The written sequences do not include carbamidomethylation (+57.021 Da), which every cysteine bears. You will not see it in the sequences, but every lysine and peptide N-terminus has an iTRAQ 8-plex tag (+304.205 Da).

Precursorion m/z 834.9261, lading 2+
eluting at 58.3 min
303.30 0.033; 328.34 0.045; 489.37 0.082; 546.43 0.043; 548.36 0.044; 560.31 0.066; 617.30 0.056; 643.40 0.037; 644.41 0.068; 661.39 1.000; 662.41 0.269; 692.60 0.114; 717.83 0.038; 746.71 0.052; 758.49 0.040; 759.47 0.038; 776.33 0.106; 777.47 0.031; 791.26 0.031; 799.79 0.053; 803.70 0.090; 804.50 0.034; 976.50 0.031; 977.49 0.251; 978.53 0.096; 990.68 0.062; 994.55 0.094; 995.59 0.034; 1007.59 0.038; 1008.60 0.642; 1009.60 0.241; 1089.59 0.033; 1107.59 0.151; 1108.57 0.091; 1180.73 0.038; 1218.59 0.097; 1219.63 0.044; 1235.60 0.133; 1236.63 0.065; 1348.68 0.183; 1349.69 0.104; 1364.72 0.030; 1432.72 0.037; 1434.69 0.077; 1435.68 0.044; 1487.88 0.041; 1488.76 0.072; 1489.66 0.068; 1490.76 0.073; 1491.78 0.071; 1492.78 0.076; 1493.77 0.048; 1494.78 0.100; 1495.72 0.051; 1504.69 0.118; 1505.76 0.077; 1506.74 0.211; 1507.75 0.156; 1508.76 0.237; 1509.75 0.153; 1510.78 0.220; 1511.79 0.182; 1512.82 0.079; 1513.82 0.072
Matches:
1. QEVM(ox)ISDLEER (confidence 50%)
2. none of these (confidence 50%)
What each peak is: [(546.43, "y4"), (661.39, "y5 or b3"), (1008.60, "y8 or b6"), (1089.59, "y9-18"), (1107.59, "y9"), (1108.57, "y9 M+1"), (1218.59, "y10-18"), (1348.68, "b9-17"), (1349.69, "b9-17 M+1"), (1494.78, "b10"), (1495.72, "b10 M+1")]

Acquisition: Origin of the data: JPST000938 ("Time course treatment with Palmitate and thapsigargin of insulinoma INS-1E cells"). The specimen is from Rattus rattus. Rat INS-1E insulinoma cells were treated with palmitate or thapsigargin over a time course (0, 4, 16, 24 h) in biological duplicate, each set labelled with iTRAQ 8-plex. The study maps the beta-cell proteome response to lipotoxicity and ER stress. Conditions of this sample: material: INS-1E insulinoma cells; strain: INS-1E. Proteins were digested with trypsin. The peptide ions were fragmented by CID; the mass spectrometer was LTQ Orbitrap Velos. Low-resolution MS/MS; allow 0.5 m/z on fragment masses.